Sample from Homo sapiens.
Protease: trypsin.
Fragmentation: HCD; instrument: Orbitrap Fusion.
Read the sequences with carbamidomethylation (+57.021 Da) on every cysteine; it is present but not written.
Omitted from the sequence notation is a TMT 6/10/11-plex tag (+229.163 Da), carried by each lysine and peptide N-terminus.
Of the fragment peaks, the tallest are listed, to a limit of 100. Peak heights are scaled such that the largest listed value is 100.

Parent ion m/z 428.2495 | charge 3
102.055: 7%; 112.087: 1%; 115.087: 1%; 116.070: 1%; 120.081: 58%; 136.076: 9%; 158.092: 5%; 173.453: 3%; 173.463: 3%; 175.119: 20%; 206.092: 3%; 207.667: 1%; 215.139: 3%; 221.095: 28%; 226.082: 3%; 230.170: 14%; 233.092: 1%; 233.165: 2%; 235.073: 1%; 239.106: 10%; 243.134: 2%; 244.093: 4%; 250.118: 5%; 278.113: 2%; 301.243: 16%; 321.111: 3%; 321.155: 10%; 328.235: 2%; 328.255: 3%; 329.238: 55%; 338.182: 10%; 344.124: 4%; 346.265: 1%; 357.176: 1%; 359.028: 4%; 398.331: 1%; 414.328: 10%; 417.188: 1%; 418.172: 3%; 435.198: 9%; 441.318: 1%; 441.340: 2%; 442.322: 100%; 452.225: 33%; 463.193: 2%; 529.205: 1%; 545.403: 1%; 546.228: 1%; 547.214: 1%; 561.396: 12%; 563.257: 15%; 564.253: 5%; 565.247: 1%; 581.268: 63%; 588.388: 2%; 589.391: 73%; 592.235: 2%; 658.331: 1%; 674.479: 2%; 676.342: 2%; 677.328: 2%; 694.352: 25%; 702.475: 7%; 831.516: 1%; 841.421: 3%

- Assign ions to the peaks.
  442.32 = b2, 589.39 = b3, 581.27 = y4, 120.08 = immonium F, 329.24 = b1, 452.23 = y3, 694.35 = y5, 175.12 = y1, 301.24 = a1, 563.26 = y4-H2O, 230.17 = cleaved tag, 561.40 = a3, 414.33 = a2, 321.16 = y2-NH3, 338.18 = y2, 136.08 = immonium Y, 435.20 = y3-NH3, 102.06 = immonium E, 702.48 = b4, 158.09 = y1-NH3, 250.12 = int. NY-CO, 244.09 = int. EN, 841.42 = y6, 215.14 = int. LE-CO, 226.08 = int. EN-H2O, 243.13 = int. LE, 278.11 = int. NY, 677.33 = y5-NH3, 676.34 = y5-H2O, 674.48 = a4, 112.09 = immonium R-NH3, 357.18 = int. LEN, 831.52 = b5

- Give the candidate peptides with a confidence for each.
  VIFLENYR 99%